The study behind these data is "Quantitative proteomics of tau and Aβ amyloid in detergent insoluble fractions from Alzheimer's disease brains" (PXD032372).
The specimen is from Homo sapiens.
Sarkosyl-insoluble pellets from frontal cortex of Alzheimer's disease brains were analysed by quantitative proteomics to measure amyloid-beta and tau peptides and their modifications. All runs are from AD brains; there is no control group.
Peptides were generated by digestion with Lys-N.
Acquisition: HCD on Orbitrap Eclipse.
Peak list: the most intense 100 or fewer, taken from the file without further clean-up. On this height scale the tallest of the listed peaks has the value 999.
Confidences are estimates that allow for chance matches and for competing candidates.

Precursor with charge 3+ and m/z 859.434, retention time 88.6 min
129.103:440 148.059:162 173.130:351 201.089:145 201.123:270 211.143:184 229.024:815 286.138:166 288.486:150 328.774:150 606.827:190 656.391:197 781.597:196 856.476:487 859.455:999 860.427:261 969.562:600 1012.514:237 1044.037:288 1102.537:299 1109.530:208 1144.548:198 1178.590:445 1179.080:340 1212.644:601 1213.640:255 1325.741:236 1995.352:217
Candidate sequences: {"KVVSLEAELQDISSQESKDEASLA": "90%"}
Modifications: none
Formula: C108H182N28O44
Explained intensity: 47%
Backbone bonds with an ion: 6 of 23
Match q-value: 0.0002
Source protein: Unconventional myosin-XVIIIa (MYO18A, Q92614)
Residues: 1515-1538
Order not fixed by the main ion series: K1-E6, A7-E8, Q10-D11, S13-D19, E20-A24
Interpreted peaks: 656.391: b6; 856.476: b8 +AE; 969.562: b9 +L; 1212.644: b11 +QD; 606.827: b11++; 1325.741: b12 +I; 1044.037: b19++; 211.143: b2-NH3; 1178.590: b22-H2O++; 173.130: int. SL-CO; 201.089: int. EA; 201.123: int. SL; 1213.640: b11 isotope